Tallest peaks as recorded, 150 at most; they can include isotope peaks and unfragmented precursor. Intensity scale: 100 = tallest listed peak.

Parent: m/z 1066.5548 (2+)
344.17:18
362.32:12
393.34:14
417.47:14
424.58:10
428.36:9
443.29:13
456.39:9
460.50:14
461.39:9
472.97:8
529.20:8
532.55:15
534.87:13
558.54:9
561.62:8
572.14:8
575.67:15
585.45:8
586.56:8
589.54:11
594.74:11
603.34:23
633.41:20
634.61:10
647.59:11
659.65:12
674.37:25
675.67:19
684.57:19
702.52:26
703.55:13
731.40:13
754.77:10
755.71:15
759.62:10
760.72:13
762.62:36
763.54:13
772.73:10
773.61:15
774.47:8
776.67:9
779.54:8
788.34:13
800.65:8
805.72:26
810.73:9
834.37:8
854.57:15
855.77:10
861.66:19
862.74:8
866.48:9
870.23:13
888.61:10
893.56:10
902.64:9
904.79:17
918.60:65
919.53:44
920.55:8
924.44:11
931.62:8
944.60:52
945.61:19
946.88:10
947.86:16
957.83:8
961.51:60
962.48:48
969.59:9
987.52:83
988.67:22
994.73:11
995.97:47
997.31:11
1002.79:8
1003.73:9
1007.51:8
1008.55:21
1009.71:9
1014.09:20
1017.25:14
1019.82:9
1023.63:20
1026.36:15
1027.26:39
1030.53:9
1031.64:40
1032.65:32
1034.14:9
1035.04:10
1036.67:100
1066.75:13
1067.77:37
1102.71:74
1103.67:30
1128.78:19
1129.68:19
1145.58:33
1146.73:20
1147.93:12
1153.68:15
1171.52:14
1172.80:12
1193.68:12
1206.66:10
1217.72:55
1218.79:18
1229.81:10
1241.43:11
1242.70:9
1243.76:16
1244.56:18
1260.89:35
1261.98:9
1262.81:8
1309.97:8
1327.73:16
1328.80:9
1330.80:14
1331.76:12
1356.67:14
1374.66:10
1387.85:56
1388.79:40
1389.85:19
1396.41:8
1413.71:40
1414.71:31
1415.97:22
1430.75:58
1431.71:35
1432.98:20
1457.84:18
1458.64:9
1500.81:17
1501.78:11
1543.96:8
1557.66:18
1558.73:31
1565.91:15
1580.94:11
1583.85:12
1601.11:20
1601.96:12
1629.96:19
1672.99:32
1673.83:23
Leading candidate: VPYTAGIGLDAIGVETDK[+43.0058]GGR [likely, 65%]
Peak identities: 987.52 is b10; 961.51 is y9; 1430.75 is y14; 1431.71 is y14 isotope; 1145.58 is y11; 1672.99 is b17; 702.52 is b7; 1673.83 is b17 isotope; 988.67 is b10 isotope; 1146.73 is y11 isotope; 1327.73 is b14; 1153.68 is b12-H2O; 854.57 is b9-H2O; 1356.67 is y13-NH3; 703.55 is b7 isotope; 788.34 is y7-NH3; 443.29 is b4-H2O or y4-NH3; 731.40 is a8; 1583.85 is y16-NH3; 855.77 is b9-H2O isotope; 1328.80 is b14 isotope; 1543.96 is y15

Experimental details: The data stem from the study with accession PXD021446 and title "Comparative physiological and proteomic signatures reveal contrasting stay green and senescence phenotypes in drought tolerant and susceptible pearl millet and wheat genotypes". Organisms in this study: Triticum aestivum and [Pennisetum] glaucum subsp. monodii. Comparative physiological and proteomic study of drought stress responses in drought-tolerant and susceptible genotypes of pearl millet (843-22B, ICTP8203) and wheat (White Fife, TRI 5630). Roots, leaves and seeds were collected from well-watered control and drought-stressed plants with four biological replicates per condition to define stay-green and senescence proteome signatures. Conditions of this sample: extract: total protein, SDS-PAGE pre-fractionated, in-gel tryptic digest. Digested with trypsin. Run on LTQ Orbitrap Elite, fragmented with CID. Fragments were measured at unit resolution, so match them within 0.5 m/z.